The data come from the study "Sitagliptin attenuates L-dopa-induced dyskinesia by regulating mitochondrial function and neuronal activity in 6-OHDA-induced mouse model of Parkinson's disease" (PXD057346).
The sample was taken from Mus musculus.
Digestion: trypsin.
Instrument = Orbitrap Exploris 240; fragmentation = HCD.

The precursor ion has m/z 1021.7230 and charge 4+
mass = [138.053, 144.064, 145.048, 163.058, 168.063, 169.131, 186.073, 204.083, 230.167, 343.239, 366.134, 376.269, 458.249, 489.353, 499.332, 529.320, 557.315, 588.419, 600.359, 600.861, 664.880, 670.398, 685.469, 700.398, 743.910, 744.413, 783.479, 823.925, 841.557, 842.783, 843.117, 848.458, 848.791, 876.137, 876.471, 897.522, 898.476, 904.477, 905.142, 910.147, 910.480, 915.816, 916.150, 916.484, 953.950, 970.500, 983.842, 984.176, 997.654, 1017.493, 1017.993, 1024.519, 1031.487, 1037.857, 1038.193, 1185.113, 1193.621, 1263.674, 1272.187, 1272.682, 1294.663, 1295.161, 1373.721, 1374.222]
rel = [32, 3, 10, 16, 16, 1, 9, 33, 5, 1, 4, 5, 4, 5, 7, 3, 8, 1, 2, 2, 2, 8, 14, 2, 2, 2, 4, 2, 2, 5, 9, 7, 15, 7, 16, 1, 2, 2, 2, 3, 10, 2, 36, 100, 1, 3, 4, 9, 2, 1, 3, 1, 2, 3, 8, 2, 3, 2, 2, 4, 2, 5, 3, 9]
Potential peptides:
1. [+229.1629]-GGNVLLNC[+57.0215]SAESDRGVPVIK[+229.1629], glycosylated (about 1540 Da of glycan, composition uncertain) [90%]
Observed mass: 4082.863 Da
Fragment matches:
376.269 y1
489.353 y2
588.419 y3
685.469 y4
343.239 y4++
841.557 y6
997.654 y7
499.332 y7++
600.359 y9++
664.880 y10++
700.398 y11++
743.910 y12++
823.925 y13++
458.249 b3
557.315 b4
670.398 b5
783.479 b6
897.522 b7
529.320 a4
138.053 HexNAc fragment oxonium
144.064 HexNAc fragment oxonium
168.063 HexNAc-2H2O oxonium
186.073 HexNAc-H2O oxonium
204.083 HexNAc oxonium
366.134 HexHexNAc oxonium
848.458 Y0+++
916.150 Y1+++
983.842 Y2+++
1037.857 Y3+++
1272.187 Y0++
1373.721 Y1++
230.167 intact tag
600.861 y9++ isotope
744.413 y12++ isotope
848.791 Y0+++ isotope
916.484 Y1+++ isotope
984.176 Y2+++ isotope
1038.193 Y3+++ isotope
1272.682 Y0++ isotope
1374.222 Y1++ isotope